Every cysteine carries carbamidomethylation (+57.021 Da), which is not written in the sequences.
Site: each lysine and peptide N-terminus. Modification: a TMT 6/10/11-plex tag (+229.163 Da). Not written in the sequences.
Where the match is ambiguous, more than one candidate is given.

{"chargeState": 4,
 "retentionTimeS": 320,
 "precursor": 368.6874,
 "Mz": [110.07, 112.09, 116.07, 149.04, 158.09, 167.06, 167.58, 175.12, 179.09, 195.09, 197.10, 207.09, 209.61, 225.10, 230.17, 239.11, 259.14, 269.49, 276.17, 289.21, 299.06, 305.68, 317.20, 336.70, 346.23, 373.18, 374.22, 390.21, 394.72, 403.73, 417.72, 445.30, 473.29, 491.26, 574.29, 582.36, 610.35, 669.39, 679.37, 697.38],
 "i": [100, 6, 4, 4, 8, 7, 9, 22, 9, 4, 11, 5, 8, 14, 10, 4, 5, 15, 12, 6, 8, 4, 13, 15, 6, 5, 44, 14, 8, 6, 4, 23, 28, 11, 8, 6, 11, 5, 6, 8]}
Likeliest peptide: SGVHSHM[Oxidation]TNTR, probability 0.99
Calculated mass: 1470.7201 Da
Share of listed intensity explained: 79%
Bond coverage: 10 of 10
From protein: 5-oxoprolinase (OPLAH, O14841)
Position in protein: 1134-1144
Protein's organism: Homo sapiens
Precursor neutral mass: 1470.720 Da
Order not fixed by the main ion series: none
Fragment annotation: 110.07 (immonium H), 374.22 (b2), 473.29 (b3), 445.30 (a3), 175.12 (y1), 225.10 (int HS), 390.21 (y3), 317.20 (b1), 276.17 (y2), 491.26 (y4), 197.10 (int HS-CO), 610.35 (b4), 230.17 (whole tag), 158.09 (y1-NH3), 574.29 (y5-CH4SO), 697.38 (b5), 346.23 (a2), 112.09 (immonium R-NH3), 679.37 (b5-H2O), 582.36 (a4), 289.21 (a1), 373.18 (y3-NH3), 259.14 (y2-NH3), 669.39 (a5), 207.09 (int HS-H2O), 305.68 (b4++), 417.72 (b6++)

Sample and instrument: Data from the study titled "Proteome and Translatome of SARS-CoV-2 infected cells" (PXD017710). The sample derives from Homo sapiens. enzyme=trypsin. Run on Q Exactive HF, fragmented with HCD.